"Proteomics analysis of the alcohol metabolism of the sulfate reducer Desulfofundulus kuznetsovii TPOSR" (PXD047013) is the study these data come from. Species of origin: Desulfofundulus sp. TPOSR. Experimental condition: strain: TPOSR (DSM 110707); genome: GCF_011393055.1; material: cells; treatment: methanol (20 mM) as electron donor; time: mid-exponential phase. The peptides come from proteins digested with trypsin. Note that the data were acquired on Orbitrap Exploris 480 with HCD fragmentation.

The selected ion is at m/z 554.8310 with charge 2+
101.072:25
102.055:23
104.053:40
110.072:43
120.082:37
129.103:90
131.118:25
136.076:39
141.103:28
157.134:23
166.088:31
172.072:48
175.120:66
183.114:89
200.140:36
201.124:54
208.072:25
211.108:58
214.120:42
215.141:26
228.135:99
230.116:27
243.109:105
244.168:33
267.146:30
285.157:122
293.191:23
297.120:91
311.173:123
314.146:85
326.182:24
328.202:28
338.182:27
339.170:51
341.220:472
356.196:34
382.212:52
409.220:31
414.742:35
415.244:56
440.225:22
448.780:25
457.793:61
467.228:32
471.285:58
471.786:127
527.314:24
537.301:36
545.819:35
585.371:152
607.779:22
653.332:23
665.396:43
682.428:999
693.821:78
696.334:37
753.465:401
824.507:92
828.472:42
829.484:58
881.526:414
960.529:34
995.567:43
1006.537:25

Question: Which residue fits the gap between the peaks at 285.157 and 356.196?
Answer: The observed gap, 71.039, agrees with the residue mass of alanine (A), 71.037.

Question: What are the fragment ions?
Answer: [(172.07, "internal NG"), (175.12, "y(1)"), (183.11, "internal VT-H2O"), (200.14, "a(2)"), (201.12, "internal VT"), (211.11, "b(2)-NH3"), (215.14, "internal TI"), (228.14, "b(2)"), (243.11, "internal NGA"), (267.15, "b(3)-H2O"), (285.16, "b(3)"), (293.19, "y(5)^2"), (314.15, "internal NGAA"), (328.20, "a(4)"), (338.18, "b(4)-H2O"), (339.17, "b(4)-NH3"), (356.20, "b(4)"), (409.22, "b(5)-H2O"), (545.82, "precursor-H2O^2"), (585.37, "y(5)"), (665.40, "y(6)-NH3"), (682.43, "y(6)"), (753.47, "y(7)"), (824.51, "y(8)"), (881.53, "y(9)"), (995.57, "y(10)")]

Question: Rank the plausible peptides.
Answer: {"LNGAAPPVTIR": "99%"}

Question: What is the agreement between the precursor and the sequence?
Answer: Calc. m/z 554.8273, error +6.7 ppm.